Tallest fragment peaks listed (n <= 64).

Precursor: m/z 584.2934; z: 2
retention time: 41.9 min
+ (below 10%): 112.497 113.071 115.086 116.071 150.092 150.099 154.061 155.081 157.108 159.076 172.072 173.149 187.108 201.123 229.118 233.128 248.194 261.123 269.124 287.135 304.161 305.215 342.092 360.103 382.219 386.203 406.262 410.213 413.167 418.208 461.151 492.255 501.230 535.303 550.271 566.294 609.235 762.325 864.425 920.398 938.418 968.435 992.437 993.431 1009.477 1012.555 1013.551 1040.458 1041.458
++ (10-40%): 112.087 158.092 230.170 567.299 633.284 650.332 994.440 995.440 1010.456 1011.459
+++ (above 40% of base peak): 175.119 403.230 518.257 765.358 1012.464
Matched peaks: y1 = 175.12 | y2 = 304.16 | y3 = 403.23 | y4 = 518.26 | y5 = 633.28 | y6 = 762.33 | b1 = 406.26 | b2 = 535.30 | b3 = 650.33 | b4 = 765.36 | b5 = 864.43 | y1-H2O = 157.11 | y1-NH3 = 158.09 | y2-NH3 = 287.14 | y3-NH3 = 386.20 | y4-NH3 = 501.23 | int VE-CO = 201.12 | int VE = 229.12 | int EDD-H2O = 342.09 | int EDD = 360.10 | R-NH3 immonium = 112.09 | intact tag = 305.22
Potential peptides:
1. [TMTpro]-TEDDVER: near certain
Error: -1.5 ppm
Matched intensity: 50%
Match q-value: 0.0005
Taxon: Homo sapiens
Measured neutral mass: 1166.572 Da
Residues whose order the peaks leave open: none

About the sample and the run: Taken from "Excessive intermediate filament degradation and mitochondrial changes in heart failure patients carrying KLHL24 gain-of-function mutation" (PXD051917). Species of origin: Homo sapiens. Digestion enzyme: trypsin. Fragmentation by HCD; spectra measured on Orbitrap Exploris 480.